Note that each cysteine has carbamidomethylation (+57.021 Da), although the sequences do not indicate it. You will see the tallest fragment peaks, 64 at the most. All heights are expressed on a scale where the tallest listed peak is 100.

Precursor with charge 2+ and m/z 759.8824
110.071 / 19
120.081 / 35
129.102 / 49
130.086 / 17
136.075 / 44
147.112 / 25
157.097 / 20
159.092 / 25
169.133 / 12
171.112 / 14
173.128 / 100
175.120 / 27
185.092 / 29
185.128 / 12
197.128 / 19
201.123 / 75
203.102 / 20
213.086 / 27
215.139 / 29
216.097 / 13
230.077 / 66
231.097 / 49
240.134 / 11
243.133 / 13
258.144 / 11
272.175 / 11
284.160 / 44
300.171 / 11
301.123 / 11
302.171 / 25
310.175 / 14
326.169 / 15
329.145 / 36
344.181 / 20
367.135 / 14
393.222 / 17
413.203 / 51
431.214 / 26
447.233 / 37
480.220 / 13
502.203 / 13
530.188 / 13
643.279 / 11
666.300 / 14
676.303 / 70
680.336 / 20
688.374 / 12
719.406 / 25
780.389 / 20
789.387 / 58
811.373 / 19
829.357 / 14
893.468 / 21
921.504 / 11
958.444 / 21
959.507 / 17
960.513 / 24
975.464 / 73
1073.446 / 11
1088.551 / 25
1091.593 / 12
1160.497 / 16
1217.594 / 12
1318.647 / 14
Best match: SITELWLGGDHYK, 65%; SLTEIWLGGDHYK, 35%
The sequence fits with Ile and with Leu.
What each peak is (best match): {"147.112": "y1+", "310.175": "y2+", "447.233": "y3+", "676.303": "y6+", "789.387": "y7+", "975.464": "y8+", "1088.551": "y9+", "1217.594": "y10+", "1318.647": "y11+", "201.123": "b2+", "302.171": "b3+", "431.214": "b4+", "129.102": "y1-H2O+", "130.086": "y1-NH3+", "958.444": "y8-NH3+", "284.160": "b3-H2O+", "413.203": "b4-H2O+", "173.128": "a2+", "171.112": "int LG", "197.128": "int IT-H2O", "203.102": "int TE-CO", "213.086": "int TE-H2O", "215.139": "int IT", "230.077": "int GGD", "231.097": "int TE", "243.133": "int EL", "272.175": "int LW-CO", "300.171": "int LW", "326.169": "int ITE-H2O", "344.181": "int ITE", "367.135": "int GGDH", "110.071": "imm H", "136.075": "imm Y", "159.092": "imm W"}

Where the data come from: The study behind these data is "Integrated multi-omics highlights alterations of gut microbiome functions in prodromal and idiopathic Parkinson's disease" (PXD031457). The sample: organism: human gut metagenome; material: feces. The digestion used trypsin. Instrument for these spectra: Q Exactive HF.